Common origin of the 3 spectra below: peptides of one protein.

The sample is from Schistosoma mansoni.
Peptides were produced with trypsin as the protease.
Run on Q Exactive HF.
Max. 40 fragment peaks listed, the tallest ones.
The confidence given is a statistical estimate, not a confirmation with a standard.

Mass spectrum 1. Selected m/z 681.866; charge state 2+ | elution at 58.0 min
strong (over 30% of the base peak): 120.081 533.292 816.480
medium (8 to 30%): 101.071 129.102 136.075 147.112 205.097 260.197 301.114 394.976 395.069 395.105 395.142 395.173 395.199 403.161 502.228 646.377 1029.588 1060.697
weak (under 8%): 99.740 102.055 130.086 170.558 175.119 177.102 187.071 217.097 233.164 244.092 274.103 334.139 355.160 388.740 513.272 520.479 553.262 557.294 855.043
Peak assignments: 147.112: y1 +K | 260.197: y2 +I | 533.292: y5 +TGD | 646.377: y6 +I | 816.480: y8 +GL | 1029.588: y10 +NV | 205.097: b2 +FG | 334.139: b3 +E | 129.102: y1-H2O | 130.086: y1-NH3 | 177.102: a2 | 187.071: internal-GE | 244.092: internal-EN | 274.103: internal-TGD | 301.114: internal-GEN | 102.055: imm E | 120.081: imm F
Peptide candidates:
#1 FGENVGLITGDIK (very high)

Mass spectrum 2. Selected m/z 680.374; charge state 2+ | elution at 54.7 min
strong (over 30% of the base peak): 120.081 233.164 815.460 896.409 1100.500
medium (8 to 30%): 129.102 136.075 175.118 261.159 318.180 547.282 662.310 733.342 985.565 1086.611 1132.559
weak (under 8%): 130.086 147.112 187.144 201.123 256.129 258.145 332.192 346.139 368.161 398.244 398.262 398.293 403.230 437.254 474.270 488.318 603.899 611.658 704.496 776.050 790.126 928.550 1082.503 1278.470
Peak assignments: 175.118: y1 +R | 488.318: y4 +SLL | 815.460: y7 +PTE | 928.550: y8 +L | 985.565: y9 +G | 1086.611: y10 +T | 256.129: b3-H2O | 258.145: internal-VTG
Peptide candidates:
#1 SSVTGLPTESLLR (very high)
Likely interfering peptide: FLGFYADGSAGQK (2+, m/z 680.83): 147.112: y1 | 261.159: b2 | 318.180: b3 | 332.192: y3 | 403.230: y4 | 547.282: y6 | 662.310: y7 | 733.342: y8 | 896.409: y9 | 1100.500: y11

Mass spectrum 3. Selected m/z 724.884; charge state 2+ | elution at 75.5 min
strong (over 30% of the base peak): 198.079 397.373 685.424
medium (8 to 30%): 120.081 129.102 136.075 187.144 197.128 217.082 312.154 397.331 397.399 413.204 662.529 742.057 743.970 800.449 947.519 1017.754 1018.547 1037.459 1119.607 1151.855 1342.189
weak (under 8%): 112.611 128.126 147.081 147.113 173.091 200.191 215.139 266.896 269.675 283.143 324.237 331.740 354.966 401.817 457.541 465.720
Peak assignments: 147.113: y1 +K | 685.424: y6 | 800.449: y7 +D | 947.519: y8 +F | 1018.547: y9 +A | 1119.607: y10 +T | 217.082: b2 +DT | 129.102: y1-H2O | 312.154: b3-H2O | 413.204: b4-H2O | 173.091: internal-TA | 187.144: internal-TI-CO | 197.128: internal-TI-H2O | 215.139: internal-TI | 120.081: imm F
Peptide candidates:
#1 DTITAFDPTNLLK (very high)

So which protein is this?
Helicase, putative (A0A3Q0KMR1).

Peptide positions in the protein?
FGENVGLITGDIK (230-242), SSVTGLPTESLLR (578-590), DTITAFDPTNLLK (1032-1044).

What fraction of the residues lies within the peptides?
Sequence coverage is 3% (39 of 1314 residues).